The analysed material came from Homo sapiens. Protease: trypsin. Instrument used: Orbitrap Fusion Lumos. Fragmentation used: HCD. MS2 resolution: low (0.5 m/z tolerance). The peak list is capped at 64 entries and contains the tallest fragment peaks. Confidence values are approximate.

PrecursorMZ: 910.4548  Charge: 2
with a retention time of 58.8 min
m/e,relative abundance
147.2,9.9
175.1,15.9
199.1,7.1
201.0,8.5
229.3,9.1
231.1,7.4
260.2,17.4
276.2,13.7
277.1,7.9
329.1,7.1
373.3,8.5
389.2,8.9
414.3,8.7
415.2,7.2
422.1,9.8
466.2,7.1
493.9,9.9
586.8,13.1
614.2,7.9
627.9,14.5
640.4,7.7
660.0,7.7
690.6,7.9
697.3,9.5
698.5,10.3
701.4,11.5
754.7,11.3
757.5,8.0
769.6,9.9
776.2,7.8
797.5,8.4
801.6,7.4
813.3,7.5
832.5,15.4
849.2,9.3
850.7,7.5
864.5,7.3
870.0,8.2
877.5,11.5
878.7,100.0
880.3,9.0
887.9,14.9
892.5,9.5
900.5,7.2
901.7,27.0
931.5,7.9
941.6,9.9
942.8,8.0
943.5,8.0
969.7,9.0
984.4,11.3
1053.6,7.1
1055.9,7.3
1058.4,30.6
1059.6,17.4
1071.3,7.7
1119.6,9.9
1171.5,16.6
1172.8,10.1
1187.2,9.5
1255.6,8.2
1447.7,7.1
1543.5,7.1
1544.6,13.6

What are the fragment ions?
147.2 (y(1)), 260.2 (y(2)), 373.3 (y(3)), 877.5 (y(7)), 1119.6 (y(9)), 701.4 (b(7)), 943.5 (b(9)), 1058.4 (b(10)), 1171.5 (b(11)), 660.0 (b(12)^2), 1447.7 (b(13)), 813.3 (b(8)-NH3), 229.3 (a(3)), 901.7 (prec-H2O^2), 1059.6 (b(10) isotope)

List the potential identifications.
KGAGEEEEIDIM[Oxidation]ELLK (99%)

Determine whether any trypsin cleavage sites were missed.
The chain stayed uncut after K1, which makes 1.